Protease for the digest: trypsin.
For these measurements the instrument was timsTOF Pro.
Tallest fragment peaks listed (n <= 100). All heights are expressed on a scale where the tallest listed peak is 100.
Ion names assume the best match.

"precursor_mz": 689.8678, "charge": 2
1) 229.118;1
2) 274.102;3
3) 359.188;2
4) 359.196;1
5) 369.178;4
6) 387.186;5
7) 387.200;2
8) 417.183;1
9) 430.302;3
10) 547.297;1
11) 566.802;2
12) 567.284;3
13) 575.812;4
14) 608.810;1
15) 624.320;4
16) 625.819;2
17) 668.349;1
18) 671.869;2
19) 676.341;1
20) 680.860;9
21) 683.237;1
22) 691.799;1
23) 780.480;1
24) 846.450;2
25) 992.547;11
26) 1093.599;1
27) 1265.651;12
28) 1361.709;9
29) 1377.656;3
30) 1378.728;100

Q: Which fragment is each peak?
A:
1378.728,precursor
1265.651,y12
992.547,y9
680.860,precursor-H2O 2+
387.186,b4
624.320,y12-H2O 2+
575.812,y11 2+
369.178,b4-H2O
274.102,internal N[Deamidated]GT
430.302,y4
567.284,b11 2+
566.802,y11-H2O 2+
547.297,y10 2+
780.480,y7
676.341,internal PDNHVL
1093.599,y10
229.118,b2

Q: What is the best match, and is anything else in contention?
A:
1. LN[Deamidated]GTPDNHVLAVK | 0.99

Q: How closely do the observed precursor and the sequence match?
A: The computed m/z is 689.8699; the error is therefore -3.0 ppm.

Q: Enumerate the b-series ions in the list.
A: b2, b4 and b11.

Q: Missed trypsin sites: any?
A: None present.

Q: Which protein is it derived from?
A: Verru_Chthon cassette protein A (Amuc_0172, B2ULX2), residues 651 to 663.